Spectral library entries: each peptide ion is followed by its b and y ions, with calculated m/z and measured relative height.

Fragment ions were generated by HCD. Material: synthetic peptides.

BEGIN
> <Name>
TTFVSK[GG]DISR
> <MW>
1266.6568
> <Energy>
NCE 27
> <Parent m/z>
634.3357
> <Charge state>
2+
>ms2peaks
175.1190/3 "y1"
203.1026/18 "b2"
262.1510/9 "y2"
350.1711/19 "b3"
375.2350/6 "y3"
410.2196/7 "y6²⁺"
449.2395/6 "b4"
459.7538/10 "y7²⁺"
490.2620/12 "y4"
533.2880/53 "y8²⁺"
536.2715/3 "b5"
583.8118/12 "y9²⁺"
732.3999/20 "y5"
778.4094/3 "b6"
819.4319/100 "y6"
918.5003/61 "y7"
1065.5687/54 "y8"
END

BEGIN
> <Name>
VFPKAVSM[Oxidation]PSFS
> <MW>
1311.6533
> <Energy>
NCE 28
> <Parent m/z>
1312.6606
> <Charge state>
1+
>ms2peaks
437.2031/33 "y4"
472.2918/6 "b4"
543.3289/52 "b5"
584.2385/7 "y5"
642.3973/100 "b6"
671.2705/8 "y6"
729.4294/22 "b7"
770.3389/5 "y7"
841.3760/14 "y8"
876.4648/80 "b8"
973.5176/7 "b9"
1060.5496/8 "b10"
1066.5238/90 "y10"
1207.6180/15 "b11"
1213.5922/8 "y11"
END

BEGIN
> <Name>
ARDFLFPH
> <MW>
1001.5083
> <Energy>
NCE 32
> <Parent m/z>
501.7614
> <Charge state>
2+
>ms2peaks
156.0768/32 "y1"
228.1455/2 "b2"
253.1295/51 "y2"
302.1661/1 "b5²⁺"
343.1725/4 "b3"
375.7003/2 "b6²⁺"
400.1979/3 "y3"
490.2408/9 "b4"
603.3250/48 "b5"
750.3933/100 "b6"
847.4461/2 "b7"
END

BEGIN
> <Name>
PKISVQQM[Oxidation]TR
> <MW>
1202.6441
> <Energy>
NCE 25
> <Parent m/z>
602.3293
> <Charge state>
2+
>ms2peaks
175.1190/5 "y1"
226.1550/75 "b2"
276.1666/4 "y2"
339.2391/49 "b3"
423.2020/4 "y3"
426.2711/8 "b4"
489.7555/5 "y8²⁺"
525.3395/15 "b5"
551.2606/12 "y4"
553.8030/36 "y9²⁺"
653.3981/7 "b6"
679.3192/31 "y5"
778.3876/14 "y6"
781.4567/3 "b7"
865.4196/81 "y7"
928.4921/2 "b8"
978.5037/100 "y8"
1029.5398/2 "b9"
1106.5986/4 "y9"
END

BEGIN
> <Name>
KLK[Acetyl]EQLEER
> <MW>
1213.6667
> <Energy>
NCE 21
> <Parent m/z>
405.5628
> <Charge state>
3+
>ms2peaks
175.1190/7 "y1"
206.6496/3 "b3²⁺"
217.1057/3 "y3²⁺"
242.1863/2 "b2"
271.1708/6 "b4²⁺"
273.6477/9 "y4²⁺"
304.1616/33 "y2"
335.2001/17 "b5²⁺"
337.6770/1 "y5²⁺"
391.7422/4 "b6²⁺"
412.2918/23 "b3"
433.2041/100 "y3"
487.2511/1 "y7²⁺"
541.3344/26 "b4"
546.2882/49 "y4"
669.3930/39 "b5"
674.3468/3 "y5"
782.4771/4 "b6"
END

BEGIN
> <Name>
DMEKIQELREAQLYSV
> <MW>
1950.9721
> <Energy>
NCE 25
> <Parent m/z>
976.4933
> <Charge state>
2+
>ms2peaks
205.1183/7 "y2"
247.0747/5 "b2"
368.1816/8 "y3"
376.1173/10 "b3"
481.2657/6 "y4"
504.2122/8 "b4"
609.3243/6 "y5"
617.2963/18 "b5"
672.3348/5 "b11²⁺"
680.3614/3 "y6"
736.3641/49 "b12²⁺"
745.3549/6 "b6"
788.9383/12 "y13²⁺"
792.9061/90 "b13²⁺"
809.4039/3 "y7"
853.4596/4 "y14²⁺"
874.4378/100 "b14²⁺"
917.9538/49 "b15²⁺"
918.9799/9 "y15²⁺"
965.5051/9 "y8"
987.4816/5 "b8"
1078.5891/8 "y9"
1143.5826/4 "b9"
1207.6317/7 "y10"
1335.6903/10 "y11"
1343.6624/6 "b11"
1448.7744/5 "y12"
1471.7209/3 "b12"
1584.8051/2 "b13"
END

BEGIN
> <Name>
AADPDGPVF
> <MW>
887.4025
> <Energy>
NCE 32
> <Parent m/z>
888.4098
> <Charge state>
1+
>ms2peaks
143.0815/5 "b2"
258.1085/19 "b3"
265.1547/9 "y2"
362.2074/53 "y3"
419.2289/29 "y4"
470.1881/4 "b5"
527.2096/31 "b6"
624.2624/12 "b7"
631.3086/100 "y6"
723.3308/29 "b8"
746.3356/19 "y7"
END

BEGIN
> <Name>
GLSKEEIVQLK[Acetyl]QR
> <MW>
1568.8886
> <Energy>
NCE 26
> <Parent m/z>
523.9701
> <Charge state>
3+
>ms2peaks
171.1128/5 "b2"
175.1190/5 "y1"
237.1452/2 "y3²⁺"
258.1448/1 "b3"
293.6872/10 "y4²⁺"
303.1775/19 "y2"
357.7165/11 "y5²⁺"
379.2082/5 "b7²⁺"
407.2507/7 "y6²⁺"
428.7424/9 "b8²⁺"
473.2831/53 "y3"
492.7717/6 "b9²⁺"
515.2824/6 "b5"
549.3137/1 "b10²⁺"
586.3671/78 "y4"
644.3250/26 "b6"
698.3958/2 "b12²⁺"
700.3988/26 "y11²⁺"
714.4257/94 "y5"
757.4091/100 "b7"
813.4941/11 "y6"
856.4775/29 "b8"
984.5360/16 "b9"
1097.6201/2 "b10"
END

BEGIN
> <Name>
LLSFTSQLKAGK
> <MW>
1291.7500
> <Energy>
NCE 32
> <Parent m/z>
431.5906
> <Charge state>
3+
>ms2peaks
147.1128/10 "y1"
204.1343/18 "y2"
227.1754/36 "b2"
275.1714/36 "y3"
322.7081/3 "y6²⁺"
366.2242/16 "y7²⁺"
403.2664/35 "y4"
416.7480/40 "y8²⁺"
490.2822/19 "y9²⁺"
516.3504/34 "y5"
533.7982/40 "y10²⁺"
590.3402/7 "y11²⁺"
644.4090/23 "y6"
731.4410/81 "y7"
832.4887/100 "y8"
979.5571/7 "y9"
1066.5891/4 "y10"
END

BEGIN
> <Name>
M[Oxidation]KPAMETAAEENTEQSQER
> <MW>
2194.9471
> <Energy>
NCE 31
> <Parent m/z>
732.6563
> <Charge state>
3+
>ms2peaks
175.1190/34 "y1"
276.1376/26 "b2"
304.1616/24 "y2"
438.7013/25 "b8²⁺"
439.2041/27 "y7²⁺"
519.2521/81 "y4"
647.3107/100 "y5"
776.3533/74 "y6"
876.3954/44 "b8"
877.4010/74 "y7"
947.4325/48 "b9"
991.4439/99 "y8"
1076.4751/36 "b10"
1120.4866/67 "y9"
1249.5292/31 "y10"
1320.5663/32 "y11"
END

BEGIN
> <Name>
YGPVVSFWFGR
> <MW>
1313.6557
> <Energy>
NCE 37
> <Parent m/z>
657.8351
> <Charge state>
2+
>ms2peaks
175.1190/12 "y1"
221.0921/6 "b2"
232.1404/7 "y2"
318.1448/10 "b3"
379.2088/12 "y3"
417.2133/5 "b4"
565.2881/21 "y4"
712.3566/24 "y5"
799.3886/100 "y6"
898.4570/94 "y7"
997.5254/23 "y8"
1094.5781/9 "y9"
1151.5996/10 "y10"
END